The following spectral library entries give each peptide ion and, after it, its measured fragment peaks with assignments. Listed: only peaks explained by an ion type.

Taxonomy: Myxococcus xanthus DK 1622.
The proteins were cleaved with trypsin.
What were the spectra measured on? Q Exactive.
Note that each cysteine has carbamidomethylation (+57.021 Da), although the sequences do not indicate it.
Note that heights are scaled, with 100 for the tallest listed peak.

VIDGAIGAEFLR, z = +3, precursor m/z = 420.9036
101.071/22.6 <int(GA-CO)>
102.055/12.6 <imm. E>
112.087/7.9 <imm. R-NH3>
120.081/100.0 <imm. F>
129.066/14.0 <int(GA)>
173.056/11.0 <int(DG)>
175.119/57.9 <y1>
185.166/54.0 <a2>
213.160/8.8 <b2>
229.118/8.4 <int(ID)>
244.093/31.2 <int(DGA)>
288.204/11.9 <y2>
357.176/9.0 <int(IDGA)>
435.270/27.6 <y3>
564.314/26.6 <y4>
635.353/8.8 <y5>
692.372/49.1 <y6>
Estimated probability: 99%

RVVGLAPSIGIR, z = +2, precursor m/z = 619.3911
86.097/85.7 <imm. L/I>
112.087/14.9 <imm. R-NH3>
157.109/28.7 <y1-H2O>
158.093/13.8 <y1-NH3>
175.119/76.3 <y1>
328.198/12.5 <y3-NH3>
596.389/15.7 <b6>
610.385/16.2 <precursor-H2O++>
610.878/100.0 <precursor-NH3++>
642.391/6.2 <y6>
713.429/5.7 <y7>
780.473/6.9 <b8>
883.535/12.2 <y9>
893.553/7.1 <b9>
950.580/16.2 <b10>
982.606/17.2 <y10>
1035.668/13.9 <a11>
1063.663/13.6 <b11>
1081.680/20.7 <y11>
Estimated probability: 99%

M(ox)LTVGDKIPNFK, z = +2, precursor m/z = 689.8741
120.081/15.0 <imm. F>
129.102/20.6 <y1-H2O>
130.086/8.0 <y1-NH3>
147.113/17.1 <y1>
173.129/11.9 <int(TV-CO)>
197.129/20.3 <b2-CH4SO>
201.123/5.8 <int(TV)>
212.103/9.9 <int(PN)>
233.132/81.2 <a2>
261.127/60.8 <b2>
294.181/19.4 <y2>
298.176/12.0 <b3-CH4SO>
344.164/28.0 <b3-H2O>
359.172/6.9 <int(PNF)>
362.174/22.6 <b3>
400.220/4.6 <int(VGDK)>
408.224/5.6 <y3>
443.234/8.5 <b4-H2O>
487.265/4.8 <y4-H2O>
488.250/10.0 <y4-NH3>
505.277/100.0 <y4>
509.292/4.6 <y9++>
559.814/13.2 <y10++>
618.365/8.1 <y5>
657.875/16.0 <precursor-CH4SO++>
746.457/10.4 <y6>
810.474/7.8 <b8-CH4SO>
861.488/6.9 <y7>
874.469/11.6 <b8>
918.506/38.5 <y8>
1017.574/18.7 <y9>
1118.621/24.4 <y10>
Estimated probability: 99%

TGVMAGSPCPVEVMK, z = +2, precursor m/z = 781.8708
129.102/14.1 <y1-H2O>
159.076/38.9 <b2>
203.085/13.8 <int(MA)>
258.145/100.0 <b3>
278.153/13.4 <y2>
425.240/12.3 <int(PVEV)>
506.264/14.9 <y4>
682.326/13.6 <int(PCPVEV)>
702.385/44.1 <y6>
959.468/92.7 <y8>
1046.504/23.5 <y9>
1103.521/72.2 <y10>
1174.559/50.3 <y11>
1305.597/22.7 <y12>
Estimated probability: 99%

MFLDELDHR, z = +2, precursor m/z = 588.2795
86.097/100.0 <imm. L/I>
104.053/23.5 <imm. M>
110.072/14.4 <imm. H>
120.081/26.7 <imm. F>
175.119/23.1 <y1>
251.121/58.3 <a2>
279.116/20.5 <b2>
312.178/46.7 <y2>
669.333/10.5 <y5>
784.358/20.3 <y6>
897.442/22.7 <y7>
Estimated probability: 99%